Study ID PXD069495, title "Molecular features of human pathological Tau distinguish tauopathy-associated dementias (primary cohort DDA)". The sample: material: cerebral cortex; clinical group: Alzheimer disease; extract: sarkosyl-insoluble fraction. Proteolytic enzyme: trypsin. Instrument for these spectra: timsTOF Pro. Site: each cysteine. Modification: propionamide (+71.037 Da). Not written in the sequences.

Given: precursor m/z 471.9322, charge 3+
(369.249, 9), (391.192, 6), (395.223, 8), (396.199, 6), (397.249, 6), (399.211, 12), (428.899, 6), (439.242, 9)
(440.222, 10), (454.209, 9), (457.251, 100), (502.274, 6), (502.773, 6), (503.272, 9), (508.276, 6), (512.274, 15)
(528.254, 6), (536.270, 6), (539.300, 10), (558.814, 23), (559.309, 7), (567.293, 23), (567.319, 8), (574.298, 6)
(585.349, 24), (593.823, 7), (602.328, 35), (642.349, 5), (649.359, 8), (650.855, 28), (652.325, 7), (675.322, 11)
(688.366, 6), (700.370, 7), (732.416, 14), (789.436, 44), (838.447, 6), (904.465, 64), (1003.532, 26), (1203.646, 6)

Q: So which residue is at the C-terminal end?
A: Arginine, written R.

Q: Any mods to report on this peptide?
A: No.

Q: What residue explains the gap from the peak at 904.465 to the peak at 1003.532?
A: gap=99.067; residue=valine (V); residue mass=99.068

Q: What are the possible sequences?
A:
1) IPSLVDGFKPGQR (confidence 99%)

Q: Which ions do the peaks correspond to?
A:
y4 457.251
y5 585.349
y6 732.416
y7 789.436
y7 2+ 395.223
y8 904.465
y9 1003.532
y9 2+ 502.274
y10 2+ 558.814
y11 1203.646
y11 2+ 602.328
y12 2+ 650.855
y4-H2O 439.242
y4-NH3 440.222
y12-NH3 2+ 642.349
int PSLVD 512.274
y9 2+ M+1 502.773

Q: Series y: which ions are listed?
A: y4, y5, y6, y7, y8, y9, y10, y11 and y12.

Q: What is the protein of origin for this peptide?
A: DNA topoisomerase 2-beta (TOP2B, Q02880), residues 736 to 748.

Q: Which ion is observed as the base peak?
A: That peak, m/z 457.251, is y4: the last 4 residues (PGQR), charge 1+.